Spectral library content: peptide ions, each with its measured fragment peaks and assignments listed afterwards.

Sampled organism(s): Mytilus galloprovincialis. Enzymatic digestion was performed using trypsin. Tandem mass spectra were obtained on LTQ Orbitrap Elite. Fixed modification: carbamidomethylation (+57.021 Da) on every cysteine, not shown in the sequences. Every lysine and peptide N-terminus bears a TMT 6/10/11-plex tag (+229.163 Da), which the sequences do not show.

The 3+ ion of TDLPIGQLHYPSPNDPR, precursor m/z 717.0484
101.071  76 imm. Q, 110.071  695 imm. H, 120.081  213, 136.076  174 imm. Y,
155.082  98, 175.119  249 y1, 183.149  72, 230.170  420 whole tag,
253.254  355, 255.145  108 y2-NH3, 257.255  345, 259.275  305,
272.172  1000 y2, 301.130  80 int HY, 327.130  132 int PND, 446.244  272 b2,
490.320  62, 534.166  55, 543.333  77, 555.336  86,
559.328  445 b3, 614.371  78, 656.380  127 b4, 675.398  143,
715.417  92, 769.463  85 b5, 782.379  138 y7, 816.468  69,
826.485  102 b6, 843.517  68, 926.551  129 a7, 954.544  470 b7,
960.061  61, 1037.922  56, 1039.641  95, 1067.636  83 b8,
1138.568  66, 1301.725  64, 1609.685  100, 1976.927  82
Estimated confidence: 0.99

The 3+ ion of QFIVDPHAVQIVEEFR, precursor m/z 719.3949
110.071  480 imm. H, 120.081  211 imm. F, 136.075  152, 166.061  234,
175.119  179 y1, 207.124  148 int PH-CO, 209.103  143 int HA, 230.170  323 whole tag,
235.119  439 int PH, 253.255  294, 255.261  232, 259.261  137,
259.275  321, 358.229  288 b1, 505.298  365 b2, 546.055  110,
562.339  111, 618.382  239 b3, 694.116  113, 694.828  115,
832.475  1000 b5, 835.914  112, 920.487  187 y7, 925.091  128,
1003.222  133, 1019.548  303 y8, 1066.724  158, 1071.503  153,
1075.214  125, 1090.589  549 y9, 1111.541  117, 1168.196  162,
1227.643  132 y10, 1303.329  139, 1401.259  148, 1477.708  138,
1489.394  149, 1542.835  171, 1626.937  187, 1841.266  171
Estimated confidence: 0.99

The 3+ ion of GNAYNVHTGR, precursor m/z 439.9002
110.071  479 imm. H, 133.960  189, 136.075  572 imm. Y, 209.437  177,
230.170  296 whole tag, 255.261  1000, 259.274  478, 268.975  135,
302.513  194, 308.134  143, 397.980  164, 400.217  167,
401.237  329 b2, 407.999  161, 428.262  158, 451.105  152,
468.711  168, 470.248  311 y4, 472.275  305 b3, 481.235  184,
501.535  161, 511.218  172, 526.498  172, 528.250  193,
585.308  199, 593.522  184, 615.098  203, 620.161  243,
635.331  338 b4, 664.959  184, 684.939  234, 694.896  300,
749.377  208 b5, 779.695  209, 782.694  203, 827.479  271,
889.607  209, 1091.194  237, 1143.994  232, 1266.369  253
Estimated confidence: 0.98